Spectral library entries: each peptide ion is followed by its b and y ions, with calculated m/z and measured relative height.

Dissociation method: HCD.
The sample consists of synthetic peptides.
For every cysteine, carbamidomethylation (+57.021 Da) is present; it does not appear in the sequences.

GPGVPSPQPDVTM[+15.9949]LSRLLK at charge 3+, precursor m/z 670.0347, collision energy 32
147.113:8 = y(1);
155.081:19 = b(2);
212.103:43 = b(3);
311.171:28 = b(4);
596.342:2 = y(10)++;
644.868:16 = y(11)++;
757.424:52 = y(13)++;
800.940:11 = y(14)++;
849.466:100 = y(15)++;
932.447:5 = b(10);
1076.650:2 = y(9);
1288.729:21 = y(11)

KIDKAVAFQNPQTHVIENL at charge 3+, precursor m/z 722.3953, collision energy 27
132.102:61 = y(1);
242.186:9 = b(2);
246.145:73 = y(2);
375.187:21 = y(3);
437.263:13 = b(8)++;
485.308:17 = b(4);
501.293:33 = b(9)++;
525.783:22 = y(9)++;
556.345:14 = b(5);
558.314:52 = b(10)++;
655.414:33 = b(6);
721.394:11 = b(13)++;
724.399:10 = y(6);
726.451:32 = b(7);
789.923:39 = b(14)++;
805.420:35 = y(14)++;
825.446:40 = y(7);
839.457:76 = b(15)++;
873.519:37 = b(8);
895.999:72 = b(16)++;
953.505:10 = y(8);
960.521:100 = b(17)++;
1001.578:32 = b(9);
1017.542:55 = b(18)++;
1019.042:31 = y(18)++;
1050.558:70 = y(9);
1115.621:36 = b(10);
1164.601:17 = y(10)

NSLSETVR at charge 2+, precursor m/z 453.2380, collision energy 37
175.119:37 = y(1);
202.082:25 = b(2);
274.187:5 = y(2);
315.166:9 = b(3);
375.235:41 = y(3);
504.278:26 = y(4);
591.310:100 = y(5);
704.394:43 = y(6);
791.426:11 = y(7)

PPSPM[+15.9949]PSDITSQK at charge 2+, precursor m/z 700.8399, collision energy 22
147.113:44 = y(1);
275.171:11 = y(2);
282.145:52 = b(3);
362.203:12 = y(3);
526.233:17 = b(5);
560.271:10 = y(10)++;
576.335:100 = y(5);
603.787:78 = y(11)++;
652.314:77 = y(12)++;
691.362:19 = y(6);
825.345:77 = b(8);
875.447:28 = y(8);
938.429:26 = b(9);
1039.476:18 = b(10);
1119.535:39 = y(10);
1254.567:30 = b(12)

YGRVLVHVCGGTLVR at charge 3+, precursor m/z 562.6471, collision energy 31
175.119:20 = y(1);
274.187:2 = y(2);
381.700:8 = y(7)++;
413.240:93 = b(7)++;
431.234:8 = y(8)++;
462.774:25 = b(8)++;
499.764:16 = y(9)++;
542.790:11 = b(9)++;
545.341:3 = y(5);
549.298:5 = y(10)++;
589.346:7 = b(5);
599.811:5 = b(11)++;
602.362:45 = y(6);
650.335:8 = b(12)++;
655.374:3 = y(12)++;
688.414:50 = b(6);
706.877:7 = b(13)++;
756.411:4 = b(14)++;
762.393:100 = y(7);
825.473:28 = b(7);
861.461:38 = y(8);
924.541:3 = b(8);
998.520:2 = y(9)